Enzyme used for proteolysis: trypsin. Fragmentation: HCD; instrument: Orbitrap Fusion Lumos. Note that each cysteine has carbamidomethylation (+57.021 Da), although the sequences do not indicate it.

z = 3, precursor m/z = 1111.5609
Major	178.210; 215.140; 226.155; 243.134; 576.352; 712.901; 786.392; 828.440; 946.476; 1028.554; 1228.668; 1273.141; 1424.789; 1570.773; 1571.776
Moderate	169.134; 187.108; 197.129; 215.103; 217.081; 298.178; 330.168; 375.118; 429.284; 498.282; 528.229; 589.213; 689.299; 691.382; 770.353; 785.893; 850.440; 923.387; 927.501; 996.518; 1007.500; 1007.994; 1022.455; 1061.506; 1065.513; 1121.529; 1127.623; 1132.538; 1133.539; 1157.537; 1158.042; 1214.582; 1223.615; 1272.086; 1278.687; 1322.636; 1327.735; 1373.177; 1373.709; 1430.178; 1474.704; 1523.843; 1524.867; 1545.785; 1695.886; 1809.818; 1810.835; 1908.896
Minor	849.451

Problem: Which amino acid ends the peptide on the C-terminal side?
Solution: Lysine (K).

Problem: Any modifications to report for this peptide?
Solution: No.

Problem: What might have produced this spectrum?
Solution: LESEETVVLEAHDANGDVPVTVTVHDFPGKK (prob. 0.99)

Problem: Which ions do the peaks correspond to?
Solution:
- 169.134: internal VP-CO
- 187.108: internal DV-CO
- 197.129: internal VP
- 215.103: internal DV
- 215.140: a2
- 217.081: internal ES
- 243.134: b2
- 298.178: internal PVT
- 330.168: b3
- 429.284: y4
- 576.352: y5
- 689.299: b6
- 691.382: y6
- 712.901: y13^2
- 770.353: b7-H2O
- 828.440: y7
- 927.501: y8
- 1028.554: y9
- 1127.623: y10
- 1223.615: y23^2
- 1228.668: y11
- 1273.141: y24^2
- 1327.735: y12
- 1424.789: y13
- 1523.843: y14
- 1545.785: y29^2
- 1695.886: y16
- 1809.818: b17
- 1810.835: b17+i
- 1908.896: b18

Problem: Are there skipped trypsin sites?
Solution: Yes: after K30 (1 in all).